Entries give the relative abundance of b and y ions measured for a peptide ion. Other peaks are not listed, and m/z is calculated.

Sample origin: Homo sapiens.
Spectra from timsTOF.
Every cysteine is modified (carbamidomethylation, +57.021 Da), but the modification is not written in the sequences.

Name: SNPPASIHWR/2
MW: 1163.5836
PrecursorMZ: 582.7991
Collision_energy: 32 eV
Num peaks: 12
299.135 421 b_3
361.198 699 y_2
396.188 213 b_4
498.257 578 y_3
611.341 314 y_4
667.341 111 b_7
698.373 319 y_5
769.410 564 y_6
804.400 402 b_8
866.463 999 y_7
963.516 328 y_8
990.479 180 b_9

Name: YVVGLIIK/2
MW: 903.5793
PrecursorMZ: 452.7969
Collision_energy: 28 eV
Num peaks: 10
260.197 50 y_2
263.139 72 b_2
362.207 104 b_3
373.281 62 y_3
419.229 99 b_4
486.365 133 y_4
532.313 72 b_5
543.386 247 y_5
642.455 999 y_6
741.523 211 y_7

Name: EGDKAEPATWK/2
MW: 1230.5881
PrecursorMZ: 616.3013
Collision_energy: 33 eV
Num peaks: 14
333.192 879 y_2
430.193 233 b_4
434.240 827 y_3
501.230 999 b_5
505.277 431 y_4
602.330 784 y_5
630.273 456 b_6
727.326 474 b_7
731.372 586 y_6
798.363 577 b_8
802.409 663 y_7
899.411 465 b_9
1085.490 646 b_10
1102.553 284 y_10

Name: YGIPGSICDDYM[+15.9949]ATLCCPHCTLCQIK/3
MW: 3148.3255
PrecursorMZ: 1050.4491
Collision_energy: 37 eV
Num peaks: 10
488.250 506 b_5
762.418 506 y_6
881.399 999 y_14++
1093.962 326 y_17++
1231.490 416 y_19++
1288.032 611 y_20++
1301.531 534 b_22++
1316.591 430 y_10
1360.059 340 y_22++
1408.586 375 y_23++

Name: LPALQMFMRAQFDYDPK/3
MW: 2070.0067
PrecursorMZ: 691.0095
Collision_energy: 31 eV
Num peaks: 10
211.144 999 b_2
492.227 481 y_8++
544.791 625 b_9++
570.278 677 y_9++
914.431 163 b_15++
930.942 747 y_15++
932.473 207 b_8
983.447 470 y_8
1139.548 163 y_9
1159.611 292 b_10

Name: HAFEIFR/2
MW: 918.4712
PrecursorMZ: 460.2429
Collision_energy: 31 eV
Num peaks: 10
209.103 132 b_2
322.187 151 y_2
356.172 141 b_3
435.271 157 y_3
485.214 368 b_4
564.314 187 y_4
598.298 115 b_5
711.382 722 y_5
745.367 107 b_6
782.420 999 y_6